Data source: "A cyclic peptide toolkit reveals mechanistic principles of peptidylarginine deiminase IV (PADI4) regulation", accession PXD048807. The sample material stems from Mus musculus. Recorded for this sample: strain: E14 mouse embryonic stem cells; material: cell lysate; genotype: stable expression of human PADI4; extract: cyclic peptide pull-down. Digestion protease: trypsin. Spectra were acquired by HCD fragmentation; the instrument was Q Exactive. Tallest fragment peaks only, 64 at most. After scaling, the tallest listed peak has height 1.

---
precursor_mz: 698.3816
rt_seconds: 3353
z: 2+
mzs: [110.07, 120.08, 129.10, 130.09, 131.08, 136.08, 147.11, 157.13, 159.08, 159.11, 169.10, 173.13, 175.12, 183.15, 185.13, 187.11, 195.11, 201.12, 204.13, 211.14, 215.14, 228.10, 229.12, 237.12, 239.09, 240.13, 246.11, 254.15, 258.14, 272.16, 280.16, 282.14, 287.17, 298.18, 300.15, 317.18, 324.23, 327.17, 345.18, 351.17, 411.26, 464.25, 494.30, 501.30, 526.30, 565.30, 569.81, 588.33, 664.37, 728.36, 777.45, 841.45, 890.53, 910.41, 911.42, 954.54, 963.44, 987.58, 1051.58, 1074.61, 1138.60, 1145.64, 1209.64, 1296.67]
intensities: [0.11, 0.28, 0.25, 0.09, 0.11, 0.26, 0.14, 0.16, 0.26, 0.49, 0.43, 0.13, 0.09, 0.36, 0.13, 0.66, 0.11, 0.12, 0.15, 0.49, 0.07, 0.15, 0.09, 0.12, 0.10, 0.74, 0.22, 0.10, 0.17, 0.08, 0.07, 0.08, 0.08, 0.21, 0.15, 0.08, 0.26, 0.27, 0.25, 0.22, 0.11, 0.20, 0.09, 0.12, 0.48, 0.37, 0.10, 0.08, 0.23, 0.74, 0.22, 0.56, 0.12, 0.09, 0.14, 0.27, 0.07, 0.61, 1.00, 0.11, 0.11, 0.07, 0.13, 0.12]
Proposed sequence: VSASPLLYTLM(ox)GK (99%)
Modified residues: oxidation on M11
Chemical formula: C63H106N14O19S
Theoretical neutral mass: 1394.7479 Da
Precursor error: +0.5 ppm
Intensity explained: 82%
Bonds covered: 12 of 12
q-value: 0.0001
From protein: Transferrin receptor protein 1 (Tfrc, Q62351)
Taxon: Mus musculus
Observed mass: 1394.749 Da
Residues whose order the peaks leave open: none
Fragment annotation:
m/z 129.10: y1-H2O
m/z 130.09: y1-NH3
m/z 131.08: int. SA-CO
m/z 136.08: Imm-Y
m/z 147.11: y1
m/z 159.08: int. SA
m/z 159.11: a2
m/z 169.10: b2-H2O
m/z 183.15: int. PL-CO
m/z 187.11: b2
m/z 204.13: y2
m/z 211.14: int. PL
m/z 215.14: int. TL
m/z 228.10: int. SAS-H2O
m/z 240.13: b3-H2O
m/z 246.11: int. SAS
m/z 258.14: b3
m/z 280.16: int. SPL-H2O
m/z 287.17: y3-CH4SO
m/z 298.18: int. SPL
m/z 317.18: a4
m/z 324.23: int. PLL
m/z 327.17: b4-H2O
m/z 345.18: b4
m/z 351.17: y3
m/z 411.26: int. SPLL
m/z 464.25: y4
m/z 494.30: y9-CH4SO 2+
m/z 501.30: y5-CH4SO
m/z 526.30: y9 2+
m/z 565.30: y5
m/z 569.81: y10 2+
m/z 588.33: int. PLLYT
m/z 664.37: y6-CH4SO
m/z 728.36: y6
m/z 777.45: y7-CH4SO
m/z 841.45: y7
m/z 954.54: y8
m/z 987.58: y9-CH4SO
m/z 1051.58: y9
m/z 1209.64: y11
m/z 1296.67: y12